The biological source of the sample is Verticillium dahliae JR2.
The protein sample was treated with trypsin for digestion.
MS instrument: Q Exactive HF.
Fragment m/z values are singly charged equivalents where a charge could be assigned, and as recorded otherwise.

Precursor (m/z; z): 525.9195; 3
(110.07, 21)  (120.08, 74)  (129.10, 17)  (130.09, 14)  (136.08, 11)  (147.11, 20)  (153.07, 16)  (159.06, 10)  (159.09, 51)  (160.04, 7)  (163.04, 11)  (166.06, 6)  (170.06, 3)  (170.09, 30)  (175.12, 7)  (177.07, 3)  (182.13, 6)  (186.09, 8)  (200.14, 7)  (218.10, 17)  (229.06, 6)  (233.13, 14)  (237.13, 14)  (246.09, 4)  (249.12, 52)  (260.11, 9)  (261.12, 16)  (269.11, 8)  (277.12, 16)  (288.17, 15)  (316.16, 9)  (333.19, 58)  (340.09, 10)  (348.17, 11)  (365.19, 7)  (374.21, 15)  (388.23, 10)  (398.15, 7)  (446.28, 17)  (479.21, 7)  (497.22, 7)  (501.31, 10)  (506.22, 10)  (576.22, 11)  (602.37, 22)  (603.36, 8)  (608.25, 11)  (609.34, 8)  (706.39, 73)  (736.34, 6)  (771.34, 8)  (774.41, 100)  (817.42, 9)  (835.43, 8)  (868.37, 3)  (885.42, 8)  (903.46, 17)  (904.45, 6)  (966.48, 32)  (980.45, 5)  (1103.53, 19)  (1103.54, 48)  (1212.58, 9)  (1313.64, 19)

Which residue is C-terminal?
Lysine (K)

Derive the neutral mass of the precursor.
Using (m/z − 1.00728) × 3, the mass is 1574.737 Da.

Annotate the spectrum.
mz,ion
147.11,y_1 +K
333.19,y_2 +W
446.28,y_3 +L
609.34,y_4 +Y
706.39,y_5 +P
835.43,y_6 +E
966.48,y_7 +M
1103.54,y_8 +H
246.09,b_2 +NM
129.10,y_1-18
130.09,y_1-17
316.16,y_2-17
817.42,y_6-18
1313.64,y_10-17
229.06,b_2-17
218.10,a_2
365.19,int. QVH
374.21,int. PYL
398.15,int. HME
497.22,int. VHME
110.07,Imm-H
136.08,Imm-Y
159.09,Imm-W

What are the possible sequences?
1) NMQVHMEPYLWK (near certain, 99%)

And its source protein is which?
Small ribosomal subunit protein uS2 (RPS0, A0A2J8CH84), residues 31 to 42.

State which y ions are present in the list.
y1, y2, y3, y4, y5, y6, y7 and y8.

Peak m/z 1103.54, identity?
It is y_8 at m/z 1103.54: the last 8 residues (HMEPYLWK), charge 1+.